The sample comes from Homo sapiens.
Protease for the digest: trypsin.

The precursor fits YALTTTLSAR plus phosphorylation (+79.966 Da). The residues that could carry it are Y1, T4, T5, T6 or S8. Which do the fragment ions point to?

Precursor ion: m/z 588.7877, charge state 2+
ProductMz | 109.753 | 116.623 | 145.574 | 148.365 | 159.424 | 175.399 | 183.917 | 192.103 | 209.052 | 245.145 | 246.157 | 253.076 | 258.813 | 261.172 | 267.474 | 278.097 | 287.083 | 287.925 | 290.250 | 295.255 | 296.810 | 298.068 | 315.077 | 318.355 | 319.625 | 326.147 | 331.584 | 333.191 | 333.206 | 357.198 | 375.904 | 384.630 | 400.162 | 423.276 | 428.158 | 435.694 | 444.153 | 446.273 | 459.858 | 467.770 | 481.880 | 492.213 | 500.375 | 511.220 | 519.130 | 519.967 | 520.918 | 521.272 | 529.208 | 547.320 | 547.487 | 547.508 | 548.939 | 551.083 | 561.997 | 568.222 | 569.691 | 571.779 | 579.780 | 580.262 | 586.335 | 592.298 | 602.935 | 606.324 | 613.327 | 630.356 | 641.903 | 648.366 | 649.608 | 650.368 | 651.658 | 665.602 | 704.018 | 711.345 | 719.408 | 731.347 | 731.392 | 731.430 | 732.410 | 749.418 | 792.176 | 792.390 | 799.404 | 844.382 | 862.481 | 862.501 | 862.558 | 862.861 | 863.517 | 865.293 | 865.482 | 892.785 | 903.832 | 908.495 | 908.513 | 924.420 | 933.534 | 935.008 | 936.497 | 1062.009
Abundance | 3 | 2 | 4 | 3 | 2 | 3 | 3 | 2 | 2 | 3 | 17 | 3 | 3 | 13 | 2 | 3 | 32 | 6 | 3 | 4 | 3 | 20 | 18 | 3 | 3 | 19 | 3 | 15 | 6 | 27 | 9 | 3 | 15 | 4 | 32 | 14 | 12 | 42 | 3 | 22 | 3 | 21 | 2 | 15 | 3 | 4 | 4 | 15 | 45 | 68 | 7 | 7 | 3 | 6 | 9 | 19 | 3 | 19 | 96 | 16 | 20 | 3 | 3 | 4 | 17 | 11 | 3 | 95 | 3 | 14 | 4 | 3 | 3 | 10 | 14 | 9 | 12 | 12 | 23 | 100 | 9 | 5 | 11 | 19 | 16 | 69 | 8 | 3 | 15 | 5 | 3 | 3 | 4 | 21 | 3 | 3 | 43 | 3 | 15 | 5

Y1 fits y7 at 749.418, y8 at 862.501 and y9 at 933.534; the alternative, T4, fails to. Agreement with y6 at 648.366, y7 at 749.418 and y8 at 862.501 is found for Y1 but not for T5. Compatible with y6 at 648.366, y7 at 749.418 and y8 at 862.501: Y1. Not compatible: T6. Position of the modification: Y1. Written out: Y(+79.97)ALTTTLSAR.

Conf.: confident
Explained peaks: y2 246.157, a2 287.083, b2 315.077, y3 333.191, a3 400.162, b3 428.158, y4 446.273, b4 529.208, y5 547.320, prec-H2O 2+ 579.780, y6-H2O 630.356, y6 648.366, y7 749.418, b7 844.382, y8 862.501, y9 933.534